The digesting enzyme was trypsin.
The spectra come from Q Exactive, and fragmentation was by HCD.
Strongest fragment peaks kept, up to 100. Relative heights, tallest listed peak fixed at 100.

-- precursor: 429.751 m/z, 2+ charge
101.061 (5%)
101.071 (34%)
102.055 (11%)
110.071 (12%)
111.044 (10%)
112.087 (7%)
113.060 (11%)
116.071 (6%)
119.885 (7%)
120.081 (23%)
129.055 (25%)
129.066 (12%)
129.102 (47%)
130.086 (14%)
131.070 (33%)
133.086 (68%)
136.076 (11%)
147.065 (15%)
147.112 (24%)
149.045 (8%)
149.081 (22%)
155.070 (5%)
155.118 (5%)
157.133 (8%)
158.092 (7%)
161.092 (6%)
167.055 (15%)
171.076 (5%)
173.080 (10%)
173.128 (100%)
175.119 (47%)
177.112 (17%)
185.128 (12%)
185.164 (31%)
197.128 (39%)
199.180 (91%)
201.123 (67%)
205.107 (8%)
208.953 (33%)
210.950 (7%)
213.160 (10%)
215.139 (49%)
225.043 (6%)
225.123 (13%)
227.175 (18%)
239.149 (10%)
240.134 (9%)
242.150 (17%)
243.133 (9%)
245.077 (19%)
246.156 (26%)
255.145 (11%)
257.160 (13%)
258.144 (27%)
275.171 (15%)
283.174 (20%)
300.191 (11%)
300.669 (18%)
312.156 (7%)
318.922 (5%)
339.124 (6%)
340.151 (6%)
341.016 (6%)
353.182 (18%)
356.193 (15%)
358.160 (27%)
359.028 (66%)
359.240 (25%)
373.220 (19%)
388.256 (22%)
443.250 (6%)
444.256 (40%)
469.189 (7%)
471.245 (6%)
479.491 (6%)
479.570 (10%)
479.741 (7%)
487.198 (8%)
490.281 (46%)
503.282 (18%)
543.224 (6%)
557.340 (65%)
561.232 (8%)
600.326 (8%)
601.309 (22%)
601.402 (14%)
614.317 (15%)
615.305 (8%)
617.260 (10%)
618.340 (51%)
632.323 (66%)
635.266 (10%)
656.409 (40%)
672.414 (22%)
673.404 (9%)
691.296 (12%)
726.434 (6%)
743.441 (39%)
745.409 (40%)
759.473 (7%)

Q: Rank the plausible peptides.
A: LLEDLQK (95%)

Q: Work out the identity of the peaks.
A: 101.071 = Q immonium, 102.055 = E immonium, 129.102 = y(1)-18, 130.086 = y(1)-17, 147.112 = y(1), 199.180 = a(2), 227.175 = b(2), 257.160 = y(2)-18, 258.144 = y(2)-17, 275.171 = y(2), 388.256 = y(3), 443.250 = a(4), 471.245 = b(4), 503.282 = y(4), 614.317 = y(5)-18, 632.323 = y(5), 745.409 = y(6)

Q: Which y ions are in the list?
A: y1, y2, y3, y4, y5 and y6.

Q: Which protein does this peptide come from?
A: ATP-dependent DNA/RNA helicase DHX36 (DHX36, Q9H2U1), residues 184 to 190; it is shared, with other genes numbering 5.

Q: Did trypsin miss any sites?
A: The peptide contains none.